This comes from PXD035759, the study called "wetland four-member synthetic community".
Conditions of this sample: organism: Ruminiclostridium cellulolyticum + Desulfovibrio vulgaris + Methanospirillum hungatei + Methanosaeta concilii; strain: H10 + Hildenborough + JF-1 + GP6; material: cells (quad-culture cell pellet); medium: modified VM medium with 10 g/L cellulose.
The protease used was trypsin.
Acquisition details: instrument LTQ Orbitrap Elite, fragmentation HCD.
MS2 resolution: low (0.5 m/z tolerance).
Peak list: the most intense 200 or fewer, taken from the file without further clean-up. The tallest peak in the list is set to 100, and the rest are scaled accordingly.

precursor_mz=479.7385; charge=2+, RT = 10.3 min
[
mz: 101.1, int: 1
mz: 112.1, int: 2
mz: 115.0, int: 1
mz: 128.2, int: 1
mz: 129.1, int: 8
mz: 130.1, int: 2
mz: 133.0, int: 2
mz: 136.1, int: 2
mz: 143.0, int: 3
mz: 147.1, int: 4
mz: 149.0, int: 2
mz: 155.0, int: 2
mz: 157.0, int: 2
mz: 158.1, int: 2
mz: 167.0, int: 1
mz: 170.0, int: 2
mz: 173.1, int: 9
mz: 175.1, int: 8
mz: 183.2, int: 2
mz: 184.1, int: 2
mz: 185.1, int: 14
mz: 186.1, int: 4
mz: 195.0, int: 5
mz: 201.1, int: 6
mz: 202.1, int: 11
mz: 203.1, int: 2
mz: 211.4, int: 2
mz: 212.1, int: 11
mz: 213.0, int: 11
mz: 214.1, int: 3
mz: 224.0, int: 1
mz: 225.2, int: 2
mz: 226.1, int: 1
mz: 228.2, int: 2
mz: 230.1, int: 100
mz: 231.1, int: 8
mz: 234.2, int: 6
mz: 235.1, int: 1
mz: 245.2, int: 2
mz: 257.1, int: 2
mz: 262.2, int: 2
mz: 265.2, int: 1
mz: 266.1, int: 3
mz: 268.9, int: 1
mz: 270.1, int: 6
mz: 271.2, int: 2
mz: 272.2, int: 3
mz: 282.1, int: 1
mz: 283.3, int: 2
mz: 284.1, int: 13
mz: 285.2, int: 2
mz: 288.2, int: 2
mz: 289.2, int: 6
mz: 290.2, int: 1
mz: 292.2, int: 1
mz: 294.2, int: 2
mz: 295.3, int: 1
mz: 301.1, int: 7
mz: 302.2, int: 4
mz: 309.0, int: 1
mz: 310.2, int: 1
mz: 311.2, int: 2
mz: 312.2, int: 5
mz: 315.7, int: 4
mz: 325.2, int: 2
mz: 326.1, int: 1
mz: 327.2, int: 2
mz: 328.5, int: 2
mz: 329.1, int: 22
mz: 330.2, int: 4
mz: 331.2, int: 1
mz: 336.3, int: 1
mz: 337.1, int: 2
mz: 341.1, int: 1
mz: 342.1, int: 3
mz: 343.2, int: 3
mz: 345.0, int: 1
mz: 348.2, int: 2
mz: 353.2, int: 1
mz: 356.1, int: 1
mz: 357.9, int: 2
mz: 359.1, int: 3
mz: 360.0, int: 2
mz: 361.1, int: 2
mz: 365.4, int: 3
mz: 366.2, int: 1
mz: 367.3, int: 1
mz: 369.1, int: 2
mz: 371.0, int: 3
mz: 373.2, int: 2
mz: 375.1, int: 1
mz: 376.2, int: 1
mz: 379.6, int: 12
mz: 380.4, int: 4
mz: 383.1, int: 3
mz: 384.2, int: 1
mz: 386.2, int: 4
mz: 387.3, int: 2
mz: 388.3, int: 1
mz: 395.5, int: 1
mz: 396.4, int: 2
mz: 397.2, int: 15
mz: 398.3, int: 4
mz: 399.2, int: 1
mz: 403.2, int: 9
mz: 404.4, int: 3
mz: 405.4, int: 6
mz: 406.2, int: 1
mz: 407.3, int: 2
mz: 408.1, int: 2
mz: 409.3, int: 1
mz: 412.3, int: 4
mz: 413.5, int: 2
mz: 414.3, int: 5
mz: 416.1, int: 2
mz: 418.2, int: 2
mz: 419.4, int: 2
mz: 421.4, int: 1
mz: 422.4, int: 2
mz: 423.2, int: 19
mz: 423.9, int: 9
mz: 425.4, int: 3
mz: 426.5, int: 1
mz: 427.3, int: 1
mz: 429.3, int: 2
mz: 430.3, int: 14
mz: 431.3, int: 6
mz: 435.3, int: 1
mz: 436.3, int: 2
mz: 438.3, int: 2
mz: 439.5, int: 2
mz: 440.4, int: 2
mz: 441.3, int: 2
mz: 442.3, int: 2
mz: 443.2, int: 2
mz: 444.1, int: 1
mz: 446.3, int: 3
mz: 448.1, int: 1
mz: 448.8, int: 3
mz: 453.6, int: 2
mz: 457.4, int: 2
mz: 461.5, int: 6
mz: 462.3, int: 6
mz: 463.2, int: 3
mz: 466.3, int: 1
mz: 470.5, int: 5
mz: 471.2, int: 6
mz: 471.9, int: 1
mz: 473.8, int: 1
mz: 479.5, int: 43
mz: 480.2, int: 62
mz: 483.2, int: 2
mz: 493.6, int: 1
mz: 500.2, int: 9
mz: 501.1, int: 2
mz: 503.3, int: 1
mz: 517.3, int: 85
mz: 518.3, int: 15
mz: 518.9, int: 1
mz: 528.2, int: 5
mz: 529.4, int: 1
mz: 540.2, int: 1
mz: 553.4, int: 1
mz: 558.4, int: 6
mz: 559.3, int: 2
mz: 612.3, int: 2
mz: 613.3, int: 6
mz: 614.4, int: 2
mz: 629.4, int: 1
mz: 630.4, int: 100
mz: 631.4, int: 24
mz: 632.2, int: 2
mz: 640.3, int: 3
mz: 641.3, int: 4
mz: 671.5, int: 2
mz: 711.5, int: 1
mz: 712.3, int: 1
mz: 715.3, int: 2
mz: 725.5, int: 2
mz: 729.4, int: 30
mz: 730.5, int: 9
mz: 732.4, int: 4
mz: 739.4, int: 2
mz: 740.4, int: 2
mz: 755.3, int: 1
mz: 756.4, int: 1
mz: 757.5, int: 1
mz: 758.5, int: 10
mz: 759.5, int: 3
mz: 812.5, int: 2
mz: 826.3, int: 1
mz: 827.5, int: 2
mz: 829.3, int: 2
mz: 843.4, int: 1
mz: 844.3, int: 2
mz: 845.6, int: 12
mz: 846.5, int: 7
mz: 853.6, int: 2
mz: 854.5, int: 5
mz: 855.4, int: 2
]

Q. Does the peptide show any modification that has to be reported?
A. None to report.

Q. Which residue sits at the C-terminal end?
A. R, arginine.

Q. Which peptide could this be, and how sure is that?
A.
- DNVINNNR (confidence 0.99)

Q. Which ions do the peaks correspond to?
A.
y1 175.1
a2 202.1
b2-H2O 212.1
b2-NH3 213.0
b2 230.1
y2-NH3 272.2
y2 289.2
b3-H2O 311.2
b3-NH3 312.2
b3 329.1
y3 403.2
y3 M+1 404.4
y4-NH3 500.2
y4-NH3 M+1 501.1
y4 517.3
y4 M+1 518.3
y5-NH3 613.3
y5-NH3 M+1 614.4
y5 630.4
y5 M+1 631.4
y6 729.4
y6 M+1 730.5

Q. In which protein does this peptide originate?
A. Probable pectate lyase C (Ccel_1656, B8I2L4, Ruminiclostridium cellulolyticum), residues 520 to 527.

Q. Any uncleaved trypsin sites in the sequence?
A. No missed cleavages.

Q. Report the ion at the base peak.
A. The peak at m/z 230.1 is the ion b2, which here means the first 2 residues (DN), charge 1+.